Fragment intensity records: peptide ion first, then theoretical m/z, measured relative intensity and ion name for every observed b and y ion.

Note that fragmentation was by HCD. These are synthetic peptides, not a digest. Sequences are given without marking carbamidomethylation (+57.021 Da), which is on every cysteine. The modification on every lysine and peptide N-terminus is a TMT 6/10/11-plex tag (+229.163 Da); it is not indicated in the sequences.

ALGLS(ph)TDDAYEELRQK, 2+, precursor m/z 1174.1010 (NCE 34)
m_z = 301.207, intensity = 709, ann = b1
m_z = 376.276, intensity = 999, ann = y1
m_z = 414.291, intensity = 509, ann = b2
m_z = 471.313, intensity = 440, ann = b3
m_z = 504.334, intensity = 200, ann = y2
m_z = 584.397, intensity = 320, ann = b4
m_z = 633.356, intensity = 270, ann = y8 2+
m_z = 690.870, intensity = 180, ann = y9 2+
m_z = 773.519, intensity = 420, ann = y4
m_z = 902.562, intensity = 240, ann = y5
m_z = 1194.668, intensity = 140, ann = y7
m_z = 1265.705, intensity = 729, ann = y8
m_z = 1380.732, intensity = 430, ann = y9
m_z = 1596.807, intensity = 170, ann = y11

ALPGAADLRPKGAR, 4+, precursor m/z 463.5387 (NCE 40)
m_z = 175.119, intensity = 290, ann = y1
m_z = 253.168, intensity = 230, ann = y5 3+
m_z = 301.207, intensity = 589, ann = b1
m_z = 303.178, intensity = 50, ann = y3
m_z = 305.201, intensity = 30, ann = y6 3+
m_z = 330.721, intensity = 30, ann = y4 2+
m_z = 342.896, intensity = 999, ann = y7 3+
m_z = 379.248, intensity = 579, ann = y5 2+
m_z = 414.291, intensity = 619, ann = b2
m_z = 428.596, intensity = 10, ann = y10 3+
m_z = 457.298, intensity = 30, ann = y6 2+
m_z = 479.954, intensity = 120, ann = y12 3+
m_z = 513.840, intensity = 220, ann = y7 2+
m_z = 559.679, intensity = 10, ann = b13 3+
m_z = 568.366, intensity = 230, ann = b4
m_z = 571.354, intensity = 30, ann = y8 2+
m_z = 596.356, intensity = 10, ann = b10 2+
m_z = 606.872, intensity = 30, ann = y9 2+
m_z = 639.403, intensity = 110, ann = b5
m_z = 642.391, intensity = 60, ann = y10 2+
m_z = 670.902, intensity = 120, ann = y11 2+
m_z = 710.440, intensity = 50, ann = b6
m_z = 719.428, intensity = 210, ann = y12 2+
m_z = 757.488, intensity = 60, ann = y5
m_z = 825.467, intensity = 210, ann = b7

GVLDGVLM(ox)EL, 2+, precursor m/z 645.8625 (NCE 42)
m_z = 132.102, intensity = 80, ann = y1
m_z = 287.192, intensity = 90, ann = b1
m_z = 386.260, intensity = 230, ann = b2
m_z = 408.180, intensity = 40, ann = y3
m_z = 499.344, intensity = 130, ann = b3
m_z = 614.371, intensity = 470, ann = b4
m_z = 671.393, intensity = 999, ann = b5
m_z = 770.461, intensity = 789, ann = b6
m_z = 883.545, intensity = 170, ann = b7

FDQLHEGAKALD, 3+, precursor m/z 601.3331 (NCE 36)
m_z = 247.129, intensity = 20, ann = y2
m_z = 377.239, intensity = 60, ann = b1
m_z = 435.737, intensity = 569, ann = b5 2+
m_z = 492.266, intensity = 509, ann = b2
m_z = 500.258, intensity = 350, ann = b6 2+
m_z = 528.769, intensity = 260, ann = b7 2+
m_z = 535.296, intensity = 220, ann = y8 2+
m_z = 564.288, intensity = 120, ann = b8 2+
m_z = 591.838, intensity = 20, ann = y9 2+
m_z = 620.324, intensity = 859, ann = b3
m_z = 655.867, intensity = 20, ann = y10 2+
m_z = 675.424, intensity = 110, ann = y4
m_z = 713.380, intensity = 10, ann = y11 2+
m_z = 733.408, intensity = 999, ann = b4
m_z = 746.461, intensity = 80, ann = y5
m_z = 803.482, intensity = 529, ann = y6
m_z = 870.467, intensity = 40, ann = b5
m_z = 932.525, intensity = 350, ann = y7
m_z = 1069.584, intensity = 70, ann = y8

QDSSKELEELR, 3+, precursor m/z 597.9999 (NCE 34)
m_z = 175.119, intensity = 300, ann = y1
m_z = 288.203, intensity = 819, ann = y2
m_z = 358.229, intensity = 70, ann = b1
m_z = 417.246, intensity = 110, ann = y3
m_z = 473.256, intensity = 270, ann = b2
m_z = 502.792, intensity = 60, ann = b5 2+
m_z = 546.288, intensity = 20, ann = y4
m_z = 560.288, intensity = 30, ann = b3
m_z = 567.314, intensity = 260, ann = b6 2+
m_z = 573.340, intensity = 30, ann = y7 2+
m_z = 616.856, intensity = 20, ann = y8 2+
m_z = 623.856, intensity = 150, ann = b7 2+
m_z = 659.372, intensity = 60, ann = y5
m_z = 660.372, intensity = 420, ann = y9 2+
m_z = 688.377, intensity = 390, ann = b8 2+
m_z = 717.885, intensity = 100, ann = y10 2+
m_z = 752.898, intensity = 999, ann = b9 2+
m_z = 788.415, intensity = 20, ann = y6
m_z = 809.440, intensity = 200, ann = b10 2+

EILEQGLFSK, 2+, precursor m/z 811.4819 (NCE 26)
m_z = 359.213, intensity = 999, ann = b1
m_z = 376.276, intensity = 619, ann = y1
m_z = 463.308, intensity = 529, ann = y2
m_z = 472.297, intensity = 599, ann = b2
m_z = 585.381, intensity = 470, ann = b3
m_z = 610.376, intensity = 509, ann = y3
m_z = 714.424, intensity = 629, ann = b4
m_z = 723.460, intensity = 160, ann = y4
m_z = 780.482, intensity = 819, ann = y5
m_z = 842.482, intensity = 460, ann = b5
m_z = 899.504, intensity = 170, ann = b6
m_z = 908.540, intensity = 470, ann = y6
m_z = 1012.588, intensity = 340, ann = b7
m_z = 1037.583, intensity = 400, ann = y7
m_z = 1150.667, intensity = 400, ann = y8
m_z = 1159.656, intensity = 220, ann = b8
m_z = 1246.688, intensity = 200, ann = b9
m_z = 1263.751, intensity = 250, ann = y9

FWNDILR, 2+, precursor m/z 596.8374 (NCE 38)
m_z = 175.119, intensity = 999, ann = y1
m_z = 288.203, intensity = 100, ann = y2
m_z = 377.239, intensity = 330, ann = b1
m_z = 401.287, intensity = 889, ann = y3
m_z = 516.314, intensity = 50, ann = y4
m_z = 563.318, intensity = 100, ann = b2
m_z = 630.357, intensity = 60, ann = y5
m_z = 677.361, intensity = 100, ann = b3
m_z = 792.388, intensity = 929, ann = b4
m_z = 816.436, intensity = 150, ann = y6
m_z = 905.472, intensity = 170, ann = b5
m_z = 1018.556, intensity = 80, ann = b6

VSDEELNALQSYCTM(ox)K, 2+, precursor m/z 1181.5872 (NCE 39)
m_z = 329.239, intensity = 549, ann = b1
m_z = 376.276, intensity = 529, ann = y1
m_z = 416.271, intensity = 190, ann = b2
m_z = 523.311, intensity = 50, ann = y2
m_z = 531.298, intensity = 999, ann = b3
m_z = 624.359, intensity = 60, ann = y3
m_z = 660.340, intensity = 330, ann = b4
m_z = 784.389, intensity = 60, ann = y4
m_z = 789.383, intensity = 649, ann = b5
m_z = 902.467, intensity = 290, ann = b6
m_z = 947.453, intensity = 30, ann = y5
m_z = 1016.510, intensity = 390, ann = b7
m_z = 1034.485, intensity = 50, ann = y6
m_z = 1087.547, intensity = 350, ann = b8
m_z = 1162.543, intensity = 20, ann = y7
m_z = 1200.631, intensity = 190, ann = b9
m_z = 1275.627, intensity = 10, ann = y8
m_z = 1328.690, intensity = 90, ann = b10
m_z = 1415.722, intensity = 40, ann = b11
m_z = 1578.785, intensity = 20, ann = b12

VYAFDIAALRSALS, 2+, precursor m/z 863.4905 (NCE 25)
m_z = 329.239, intensity = 529, ann = b1
m_z = 492.302, intensity = 180, ann = b2
m_z = 533.304, intensity = 70, ann = y5
m_z = 563.339, intensity = 180, ann = b3
m_z = 646.388, intensity = 50, ann = y6
m_z = 675.393, intensity = 300, ann = b10 2+
m_z = 710.407, intensity = 140, ann = b4
m_z = 717.425, intensity = 60, ann = y7
m_z = 718.909, intensity = 100, ann = b11 2+
m_z = 754.427, intensity = 230, ann = b12 2+
m_z = 788.462, intensity = 130, ann = y8
m_z = 810.969, intensity = 999, ann = b13 2+
m_z = 825.434, intensity = 729, ann = b5
m_z = 901.547, intensity = 709, ann = y9
m_z = 938.518, intensity = 90, ann = b6
m_z = 1009.556, intensity = 70, ann = b7
m_z = 1016.573, intensity = 90, ann = y10
m_z = 1080.593, intensity = 50, ann = b8
m_z = 1163.642, intensity = 80, ann = y11
m_z = 1234.679, intensity = 80, ann = y12
m_z = 1397.742, intensity = 160, ann = y13

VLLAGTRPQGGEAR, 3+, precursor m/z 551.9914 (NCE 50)
m_z = 175.119, intensity = 999, ann = y1
m_z = 246.156, intensity = 959, ann = y2
m_z = 329.239, intensity = 889, ann = b1
m_z = 357.680, intensity = 30, ann = y7 2+
m_z = 375.199, intensity = 20, ann = y3
m_z = 432.220, intensity = 50, ann = y4
m_z = 442.323, intensity = 979, ann = b2
m_z = 470.811, intensity = 20, ann = b7 2+
m_z = 489.242, intensity = 240, ann = y5
m_z = 514.765, intensity = 10, ann = y10 2+
m_z = 550.284, intensity = 20, ann = y11 2+
m_z = 555.407, intensity = 589, ann = b3
m_z = 606.826, intensity = 10, ann = y12 2+
m_z = 611.877, intensity = 10, ann = b10 2+
m_z = 617.300, intensity = 150, ann = y6
m_z = 626.444, intensity = 210, ann = b4
m_z = 640.388, intensity = 30, ann = b11 2+
m_z = 663.368, intensity = 10, ann = y13 2+
m_z = 683.465, intensity = 150, ann = b5
m_z = 714.353, intensity = 539, ann = y7
m_z = 784.513, intensity = 40, ann = b6

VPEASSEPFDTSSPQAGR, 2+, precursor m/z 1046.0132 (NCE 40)
m_z = 175.119, intensity = 180, ann = y1
m_z = 232.140, intensity = 80, ann = y2
m_z = 303.178, intensity = 80, ann = y3
m_z = 329.239, intensity = 999, ann = b1
m_z = 426.291, intensity = 20, ann = b2
m_z = 431.236, intensity = 20, ann = y4
m_z = 528.289, intensity = 290, ann = y5
m_z = 555.334, intensity = 140, ann = b3
m_z = 615.321, intensity = 110, ann = y6
m_z = 626.371, intensity = 60, ann = b4
m_z = 702.353, intensity = 100, ann = y7
m_z = 713.403, intensity = 50, ann = b5
m_z = 803.401, intensity = 749, ann = y8
m_z = 918.428, intensity = 70, ann = y9
m_z = 929.478, intensity = 110, ann = b7
m_z = 1065.496, intensity = 30, ann = y10
m_z = 1162.549, intensity = 290, ann = y11
m_z = 1288.626, intensity = 20, ann = b10
m_z = 1291.591, intensity = 20, ann = y12
m_z = 1378.623, intensity = 20, ann = y13
m_z = 1465.655, intensity = 20, ann = y14
m_z = 1536.693, intensity = 30, ann = y15
m_z = 1916.907, intensity = 10, ann = b17